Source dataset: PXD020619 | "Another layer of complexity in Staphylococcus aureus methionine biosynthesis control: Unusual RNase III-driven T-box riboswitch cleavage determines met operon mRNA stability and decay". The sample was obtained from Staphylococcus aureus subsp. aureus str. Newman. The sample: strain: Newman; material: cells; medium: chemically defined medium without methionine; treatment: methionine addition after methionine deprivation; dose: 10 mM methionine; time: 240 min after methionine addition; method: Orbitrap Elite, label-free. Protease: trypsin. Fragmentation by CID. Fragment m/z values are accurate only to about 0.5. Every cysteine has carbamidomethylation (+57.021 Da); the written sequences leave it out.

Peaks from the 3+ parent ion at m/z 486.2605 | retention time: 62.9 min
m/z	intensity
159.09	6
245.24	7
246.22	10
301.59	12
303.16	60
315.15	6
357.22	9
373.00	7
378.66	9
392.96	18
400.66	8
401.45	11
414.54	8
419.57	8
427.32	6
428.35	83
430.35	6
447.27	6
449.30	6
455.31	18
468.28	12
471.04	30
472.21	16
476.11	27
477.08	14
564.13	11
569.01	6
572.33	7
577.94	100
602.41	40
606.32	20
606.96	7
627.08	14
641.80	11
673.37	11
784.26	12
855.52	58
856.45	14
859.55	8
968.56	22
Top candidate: RAQEIDAALWGAR
Reliability: 99%
Alternatives: none in contention
Formula: C63H101N21O19 | Monoisotopic mass: 1455.7583 Da | Precursor error: +1.0 ppm | Explained intensity: 68% | Protein match: Nicotinate phosphoribosyltransferase (nadC, A0A0H3K9A0) | Location: 162-174 | Measured neutral mass: 1455.760 Da
What each peak is:
  159.09 Imm-W
  245.24 y4^2
  246.22 y2
  303.16 y3
  357.22 b6^2
  373.00 y7^2
  392.96 b7^2
  428.35 b8^2
  430.35 y8^2
  468.28 b4-NH3
  569.01 b10-H2O^2
  577.94 b10^2
  602.41 y5
  606.32 b11^2 or y11-H2O^2
  641.80 b12^2 or y12-H2O^2
  673.37 y6
  855.52 b8
  856.45 b8 13C
  859.55 y8
  968.56 b9